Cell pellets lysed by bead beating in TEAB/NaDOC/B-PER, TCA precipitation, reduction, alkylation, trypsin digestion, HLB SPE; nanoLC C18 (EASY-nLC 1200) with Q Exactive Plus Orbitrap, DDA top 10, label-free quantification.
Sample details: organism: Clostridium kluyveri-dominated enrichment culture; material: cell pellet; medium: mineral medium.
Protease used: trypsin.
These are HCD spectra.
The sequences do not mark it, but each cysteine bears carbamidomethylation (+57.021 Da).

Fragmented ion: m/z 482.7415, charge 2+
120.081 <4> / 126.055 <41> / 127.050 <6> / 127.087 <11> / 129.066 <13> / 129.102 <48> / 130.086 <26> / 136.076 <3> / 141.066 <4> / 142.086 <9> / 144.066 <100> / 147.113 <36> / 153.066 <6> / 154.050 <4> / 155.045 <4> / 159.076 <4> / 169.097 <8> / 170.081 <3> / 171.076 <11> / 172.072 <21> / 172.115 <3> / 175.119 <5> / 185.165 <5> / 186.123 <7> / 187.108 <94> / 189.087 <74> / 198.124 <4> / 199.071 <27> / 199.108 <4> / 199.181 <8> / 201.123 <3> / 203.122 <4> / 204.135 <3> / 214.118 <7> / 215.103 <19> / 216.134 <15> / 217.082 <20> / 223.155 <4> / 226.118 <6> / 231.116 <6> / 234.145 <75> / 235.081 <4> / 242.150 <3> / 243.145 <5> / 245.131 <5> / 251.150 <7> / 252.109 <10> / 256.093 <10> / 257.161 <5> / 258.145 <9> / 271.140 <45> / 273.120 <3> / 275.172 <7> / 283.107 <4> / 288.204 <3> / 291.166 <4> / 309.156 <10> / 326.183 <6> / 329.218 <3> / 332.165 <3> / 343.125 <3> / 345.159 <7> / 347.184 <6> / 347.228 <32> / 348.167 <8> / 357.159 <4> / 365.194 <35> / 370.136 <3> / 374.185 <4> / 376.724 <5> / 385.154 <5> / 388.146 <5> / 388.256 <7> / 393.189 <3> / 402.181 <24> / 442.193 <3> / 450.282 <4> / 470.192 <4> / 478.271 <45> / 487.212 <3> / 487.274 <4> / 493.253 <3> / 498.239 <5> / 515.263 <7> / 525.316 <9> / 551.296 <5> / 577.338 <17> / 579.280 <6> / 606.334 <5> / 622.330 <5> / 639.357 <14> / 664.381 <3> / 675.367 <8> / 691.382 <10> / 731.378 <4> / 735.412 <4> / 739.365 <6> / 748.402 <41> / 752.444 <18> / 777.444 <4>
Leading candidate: DTGNVMISK 99%
Modifications: none
Calculated monoisotopic mass: 963.4695 Da
Precursor mass error: -1.1 ppm
Cleavages seen: 7 of 8
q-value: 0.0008
Measured neutral mass: 963.468 Da
Residues whose order the peaks leave open: D1-T2
Labelled peaks:
y1-H2O	129.102
y1-NH3	130.086
y1	147.113
a2	189.087
b2-H2O	199.071
y2-H2O	216.134
b2	217.082
y2	234.145
b3-H2O	256.093
int. GNV	271.140
int. TGN	273.120
y3-H2O	329.218
int. MIS	332.165
int. NVM	345.159
y3	347.228
b4-H2O	370.136
b4	388.146
int. GNVM	402.181
b5-NH3	470.192
y4	478.271
b5	487.212
y5	577.338
y6	691.382
y7-NH3	731.378
y7	748.402